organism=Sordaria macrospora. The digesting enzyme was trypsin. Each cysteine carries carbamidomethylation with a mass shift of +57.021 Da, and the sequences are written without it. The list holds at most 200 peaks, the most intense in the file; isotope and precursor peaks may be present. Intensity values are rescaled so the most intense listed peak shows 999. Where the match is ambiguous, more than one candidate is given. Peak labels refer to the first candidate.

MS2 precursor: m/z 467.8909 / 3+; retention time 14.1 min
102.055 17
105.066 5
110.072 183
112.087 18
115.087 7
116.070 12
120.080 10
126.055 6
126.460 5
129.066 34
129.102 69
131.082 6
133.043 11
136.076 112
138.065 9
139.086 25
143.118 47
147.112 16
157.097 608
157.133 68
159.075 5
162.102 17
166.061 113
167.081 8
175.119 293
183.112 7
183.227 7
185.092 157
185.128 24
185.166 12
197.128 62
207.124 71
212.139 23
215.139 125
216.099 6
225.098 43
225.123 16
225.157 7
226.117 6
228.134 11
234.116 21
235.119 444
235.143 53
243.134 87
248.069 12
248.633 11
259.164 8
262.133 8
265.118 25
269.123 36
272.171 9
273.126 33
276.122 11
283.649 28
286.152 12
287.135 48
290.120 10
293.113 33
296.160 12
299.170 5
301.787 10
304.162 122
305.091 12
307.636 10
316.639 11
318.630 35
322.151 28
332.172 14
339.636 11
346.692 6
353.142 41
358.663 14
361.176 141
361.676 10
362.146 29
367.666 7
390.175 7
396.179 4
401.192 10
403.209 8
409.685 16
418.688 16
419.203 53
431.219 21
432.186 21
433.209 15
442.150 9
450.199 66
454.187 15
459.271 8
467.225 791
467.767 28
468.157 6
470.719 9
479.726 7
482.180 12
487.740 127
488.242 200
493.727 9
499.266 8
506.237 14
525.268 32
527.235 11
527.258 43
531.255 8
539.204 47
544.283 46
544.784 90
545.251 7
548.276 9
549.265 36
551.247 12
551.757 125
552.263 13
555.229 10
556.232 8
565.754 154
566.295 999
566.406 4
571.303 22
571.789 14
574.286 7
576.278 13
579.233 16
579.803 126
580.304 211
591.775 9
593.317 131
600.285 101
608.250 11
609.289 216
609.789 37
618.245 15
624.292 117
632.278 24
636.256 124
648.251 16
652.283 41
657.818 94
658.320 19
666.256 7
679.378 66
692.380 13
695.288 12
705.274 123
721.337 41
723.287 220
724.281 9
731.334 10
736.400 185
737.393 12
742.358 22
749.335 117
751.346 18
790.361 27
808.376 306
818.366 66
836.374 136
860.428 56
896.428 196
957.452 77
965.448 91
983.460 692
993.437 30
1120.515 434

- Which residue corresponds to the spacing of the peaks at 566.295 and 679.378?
  Between the peaks lies a gap of 113.083, matching leucine or isoleucine (L/I), for which the residue mass is 113.084.

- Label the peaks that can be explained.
  y4 566.295 | y8 983.460 | a2 157.097 | int PH 235.119 | y9 1120.515 | a8 808.376 | y1 175.119 | b7 723.287 | y10++ 609.289 | y7 896.428 | y6 736.400 | H immonium 110.072 | b2 185.092 | b8 836.374 | y9-H2O++ 551.757 | int PPHSCG 636.256 | b7-H2O 705.274 | y2 304.162 | Y immonium 136.076 | y10-H2O++ 600.285 | y11++ 657.818 | y8-H2O 965.448 | int PH-CO 207.124 | y3-NH3 450.199 | b8-H2O 818.366 | y5 679.378 | b4 419.203 | y2-NH3 287.135 | int PHSCG 539.204 | int HS 225.098 | int PHSCGI 652.283 | b7-H2O++ 353.142 | y10++ M+1 609.789 | y4-NH3 549.265 | int YE 293.113 | b7++ 362.146 | int PHS 322.151 | y4++ 283.649 | int YE-CO 265.118 | y3++ 234.116 | y11++ M+1 658.320 | R-NH3 immonium 112.087 | E immonium 102.055 | b6-H2O 648.251 | int PPHSC 579.233 | b8-H2O++ 409.685 | b8++ 418.688 | int PPH 332.172 | b5 506.237 | y9-H2O++ M+1 552.263 | int SC 248.069 | y2-H2O 286.152 | int PHSC 482.180 | int SCG 305.091 | a7 695.288 | C(cam) immonium 133.043 | b4-H2O 401.192 | y4-H2O 548.276 | int HSCG 442.150 | b2-H2O 167.081

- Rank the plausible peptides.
  SPPHSCGIVYER 99%

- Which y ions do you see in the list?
  y1, y2, y3, y4, y5, y6, y7, y8, y9, y10 and y11.